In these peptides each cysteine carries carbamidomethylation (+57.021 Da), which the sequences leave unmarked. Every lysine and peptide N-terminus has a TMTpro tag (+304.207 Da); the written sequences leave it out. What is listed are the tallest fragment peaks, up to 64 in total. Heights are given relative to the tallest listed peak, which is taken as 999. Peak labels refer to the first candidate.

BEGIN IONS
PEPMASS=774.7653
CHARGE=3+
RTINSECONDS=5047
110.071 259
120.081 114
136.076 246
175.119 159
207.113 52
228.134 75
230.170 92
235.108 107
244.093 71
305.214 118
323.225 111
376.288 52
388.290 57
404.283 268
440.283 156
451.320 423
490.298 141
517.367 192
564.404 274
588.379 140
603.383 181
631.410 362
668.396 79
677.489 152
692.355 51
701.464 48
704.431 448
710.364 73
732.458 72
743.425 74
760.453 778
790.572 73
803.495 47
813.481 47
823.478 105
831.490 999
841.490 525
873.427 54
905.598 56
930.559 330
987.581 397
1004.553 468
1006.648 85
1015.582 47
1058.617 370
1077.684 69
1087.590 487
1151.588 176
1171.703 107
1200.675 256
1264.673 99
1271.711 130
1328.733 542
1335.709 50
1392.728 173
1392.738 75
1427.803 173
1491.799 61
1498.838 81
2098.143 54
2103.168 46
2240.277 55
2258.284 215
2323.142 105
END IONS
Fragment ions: 175.119: y1 +R | 490.298: y4 +TLT | 603.383: y5 +I | 704.431: y6 +T | 841.490: y7 +H | 1004.553: y8 +Y | 1151.588: y9 +M(ox) | 1264.673: y10 +L | 1335.709: y11 +A | 1392.728: y12 +G | 1491.799: y13 +V | 404.283: b1 +V | 517.367: b2 +L | 631.410: b3 +N | 760.453: b4 +E | 831.490: b5 +A | 930.559: b6 +V | 987.581: b7 +G | 1058.617: b8 +A | 1171.703: b9 +L | 823.478: y7-H2O | 1087.590: y9-CH4SO | 1200.675: y10-CH4SO | 1271.711: y11-CH4SO | 1328.733: y12-CH4SO | 1427.803: y13-CH4SO | 1498.838: y14-CH4SO | 743.425: b4-NH3 | 813.481: b5-H2O | 376.288: a1 | 732.458: a4 | 803.495: a5 | 228.134: int LN | 244.093: int NE | 110.071: imm(H) | 136.076: imm(Y) | 305.214: cleaved tag
Possible peptides:
* VLNEAVGALM(ox)YHTITLTR - secure
Molecular formula: C97[13C]7H173N25[15N]2O30S
Error: +0.1 ppm
Bonds covered: 15 of 17
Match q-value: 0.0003
Protein's organism: Rattus norvegicus
Order not shown by the fragments: T15-T17

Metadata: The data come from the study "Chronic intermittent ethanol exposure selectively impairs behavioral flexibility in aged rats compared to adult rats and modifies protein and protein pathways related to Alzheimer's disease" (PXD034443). The sample analysed here came from Rattus norvegicus. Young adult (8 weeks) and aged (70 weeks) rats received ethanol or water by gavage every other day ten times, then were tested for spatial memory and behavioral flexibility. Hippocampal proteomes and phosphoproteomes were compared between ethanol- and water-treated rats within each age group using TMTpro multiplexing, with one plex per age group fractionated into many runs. The protease here was trypsin. The instrument used was Q Exactive HF.